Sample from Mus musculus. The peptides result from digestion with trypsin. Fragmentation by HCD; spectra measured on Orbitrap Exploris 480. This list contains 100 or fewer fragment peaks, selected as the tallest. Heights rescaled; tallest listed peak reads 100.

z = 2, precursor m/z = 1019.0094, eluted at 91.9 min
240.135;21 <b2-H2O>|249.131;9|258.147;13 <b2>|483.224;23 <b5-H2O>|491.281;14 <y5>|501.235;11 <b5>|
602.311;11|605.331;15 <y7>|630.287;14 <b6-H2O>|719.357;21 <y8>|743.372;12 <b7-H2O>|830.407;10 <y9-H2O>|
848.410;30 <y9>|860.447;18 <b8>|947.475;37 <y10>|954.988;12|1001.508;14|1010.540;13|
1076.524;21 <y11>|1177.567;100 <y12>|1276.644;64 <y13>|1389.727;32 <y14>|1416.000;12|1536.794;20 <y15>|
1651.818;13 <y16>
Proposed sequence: EKGADFLVTEVENGGSLGSK, probability 99%
Modified residues: none | Elemental formula: C87H141N23O33 | Precursor mass error: -1.0 ppm | Explained intensity: 87% | Bond coverage: 12 of 19 | Source protein: Pyruvate kinase PKM (Pkm, P52480) | Observed mass: 2036.004 Da | Residues the ladder does not order: E1-K2, G3-A4, S16-K20